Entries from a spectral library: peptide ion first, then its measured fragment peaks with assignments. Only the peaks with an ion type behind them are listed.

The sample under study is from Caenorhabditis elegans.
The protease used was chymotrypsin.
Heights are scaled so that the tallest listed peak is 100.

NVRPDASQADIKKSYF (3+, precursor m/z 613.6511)
159.077	13	AS internal
166.087	37	y1
185.092	16	PD-CO internal
201.124	21	DI-CO internal
213.087	18	PD internal
214.118	17	b2
229.118	18	DI internal
329.151	25	y2
393.230	21	y6 2+
544.278	40	y4
582.301	60	b5
653.337	74	b6
672.375	43	y5
703.381	23	b13-H2O 2+
712.378	21	b13 2+
722.359	57	b7-H2O
740.370	73	b7
747.395	20	b14-NH3 2+
868.434	33	b8
900.489	26	y7
939.471	26	b9
1054.493	100	b10
Chance of being right: 0.99

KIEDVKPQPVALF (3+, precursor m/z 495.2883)
166.086	100	y1
224.176	4	b2-H2O
242.187	4	b2
268.166	13	PVA internal
279.170	5	y2
325.187	4	QPV internal
344.146	4	EDV internal
353.218	5	b3-H2O
371.230	5	b3
381.250	6	PVAL internal
422.241	9	PQPV internal
440.251	5	DVKP internal
468.246	7	b4-H2O
469.771	6	b8 2+
486.257	8	b4
493.278	4	PQPVA internal
557.332	7	a5
567.832	5	b10 2+
585.327	16	b5
713.421	12	b6
921.508	19	b8-NH3
938.535	12	b8
1205.696	10	b11
Chance of being right: 0.99

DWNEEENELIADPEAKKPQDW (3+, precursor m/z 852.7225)
159.092	12	W immonium
187.087	19	y1-H2O
200.140	15	AK internal
213.087	5	DP internal
216.098	10	NE-CO internal
226.082	14	NE-H2O internal
226.119	16	PQ internal
241.083	4	EE-H2O internal
243.134	6	EL internal
244.093	41	NE internal
257.197	6	KK internal
259.093	5	EE internal
274.119	87	a2
284.103	25	b2-H2O
298.140	24	PEA internal
301.130	5	WN internal
302.114	28	b2
328.234	6	AKK internal
341.146	14	PQD internal
355.126	16	NEE-H2O internal
357.178	14	NEL internal
373.136	20	NEE internal
413.167	10	ADPE internal
416.157	10	b3
426.235	25	PEAK internal
430.172	5	y3-H2O
502.178	11	NEEE internal
541.265	5	y9-NH3 2+
545.237	37	y4
554.332	38	PEAKK internal
642.812	5	y11 2+
673.331	22	y5
801.425	11	y6
872.467	13	y7
1001.504	6	y8
1080.540	6	y9-H2O
1098.559	100	y9
1213.587	13	y10
1284.625	21	y11
1397.708	15	y12
Chance of being right: 0.99

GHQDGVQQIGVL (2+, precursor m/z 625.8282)
129.103	40	GV-CO internal
132.102	12	y1
157.098	23	GV internal
171.113	6	IG internal
195.088	16	b2
214.155	7	QI-CO internal
231.171	16	y2
242.150	5	QI internal
257.125	13	QQ internal
270.182	8	y3-H2O
288.192	5	y3
299.172	5	QIG internal
305.136	4	b3-H2O
323.147	15	b3
400.184	5	QDGV internal
438.174	14	b4
477.185	4	b5-H2O
495.195	20	b5
510.748	4	b10 2+
566.269	33	a6
576.253	9	b6-H2O
594.264	94	b6
694.328	12	a7
704.312	12	b7-H2O
722.322	88	b7
822.387	8	a8
832.372	14	b8-H2O
850.381	100	b8
935.471	5	a9
945.456	7	b9-H2O
963.466	17	b9
992.492	5	a10
1002.475	9	b10-H2O
1003.460	18	b10-NH3
1020.486	48	b10
1119.551	4	b11
Chance of being right: 0.99